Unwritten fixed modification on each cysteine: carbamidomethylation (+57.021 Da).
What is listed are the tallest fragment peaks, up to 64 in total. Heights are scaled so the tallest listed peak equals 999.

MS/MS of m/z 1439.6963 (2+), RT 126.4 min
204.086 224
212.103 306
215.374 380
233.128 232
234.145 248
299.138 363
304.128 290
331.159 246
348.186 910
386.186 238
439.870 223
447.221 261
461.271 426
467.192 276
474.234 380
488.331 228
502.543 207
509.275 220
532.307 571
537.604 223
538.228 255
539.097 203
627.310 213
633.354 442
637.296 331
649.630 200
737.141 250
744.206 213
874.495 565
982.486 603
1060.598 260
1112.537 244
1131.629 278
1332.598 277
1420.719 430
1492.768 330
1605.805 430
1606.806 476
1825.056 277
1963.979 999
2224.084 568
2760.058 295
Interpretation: YYGTVAPYPNFNASSDASVLQTAINSK - fairly confident, 90%
Formula: C129H192N32O43
Calculated mass: 2877.3821 Da
Precursor error: -1.4 ppm
Bonds covered: 12 of 26
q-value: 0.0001
Organism: Sparus aurata
Measured neutral mass: 2877.378 Da
Peaks accounted for:
1963.979: y19+
348.186: y3+
982.486: y19++
532.307: y5+
2224.084: y21+
874.495: y8+
1606.806: y16+ 13C
633.354: y6+
1605.805: y16+
1420.719: y14+
461.271: y4+
299.138: a2+
637.296: b6-H2O+
212.103: int. PN
1131.629: y11+
467.192: b4-H2O+
1060.598: y10+
234.145: y2+
331.159: y3-NH3+
1112.537: y21++

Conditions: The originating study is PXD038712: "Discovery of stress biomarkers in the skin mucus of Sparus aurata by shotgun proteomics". Sample organism: Sparus aurata. Protease for the digest: trypsin. Instrument for these spectra: Q Exactive.